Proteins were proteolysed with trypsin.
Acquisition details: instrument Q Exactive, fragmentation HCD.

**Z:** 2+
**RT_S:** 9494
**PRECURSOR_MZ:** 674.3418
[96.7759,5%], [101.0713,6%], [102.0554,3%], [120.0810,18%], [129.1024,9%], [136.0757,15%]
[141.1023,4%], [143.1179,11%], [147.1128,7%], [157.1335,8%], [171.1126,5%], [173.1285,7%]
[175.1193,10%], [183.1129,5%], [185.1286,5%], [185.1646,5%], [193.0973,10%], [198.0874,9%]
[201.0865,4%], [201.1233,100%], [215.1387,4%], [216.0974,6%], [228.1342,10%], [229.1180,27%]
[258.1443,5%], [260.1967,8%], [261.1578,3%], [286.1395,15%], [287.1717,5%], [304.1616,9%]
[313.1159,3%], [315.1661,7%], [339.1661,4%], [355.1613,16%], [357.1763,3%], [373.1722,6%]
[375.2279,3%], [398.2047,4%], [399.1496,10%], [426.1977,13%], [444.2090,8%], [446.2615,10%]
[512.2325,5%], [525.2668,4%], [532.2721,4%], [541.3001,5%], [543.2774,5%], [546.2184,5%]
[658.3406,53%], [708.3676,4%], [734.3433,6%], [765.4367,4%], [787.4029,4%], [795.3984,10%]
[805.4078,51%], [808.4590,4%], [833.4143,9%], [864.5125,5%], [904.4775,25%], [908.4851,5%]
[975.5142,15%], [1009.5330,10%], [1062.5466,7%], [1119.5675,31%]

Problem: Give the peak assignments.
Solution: y1 = 147.1128; y2 = 260.1967; y3 = 375.2279; y4 = 446.2615; y6 = 658.3406; y7 = 805.4078; y8 = 904.4775; y9 = 975.5142; y10 = 1062.5466; y11 = 1119.5675; b2 = 229.1180; b3 = 286.1395; b4 = 373.1722; b5 = 444.2090; b6 = 543.2774; b8 = 787.4029; y1-H2O = 129.1024; b4-H2O = 355.1613; b5-H2O = 426.1977; b6-H2O = 525.2668; a2 = 201.1233; a3 = 258.1443; internal IG-CO = 143.1179; internal IG = 171.1126; internal GSA-H2O = 198.0874; internal GSA = 216.0974; internal GSAV = 315.1661; internal PDAD = 399.1496; internal PDADL = 512.2325; Imm-F = 120.0810

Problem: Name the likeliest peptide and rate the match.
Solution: DIGSAVFPDADLK, 99%

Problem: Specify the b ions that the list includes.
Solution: b2, b3, b4, b5, b6 and b8.

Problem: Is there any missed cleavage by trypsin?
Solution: None present.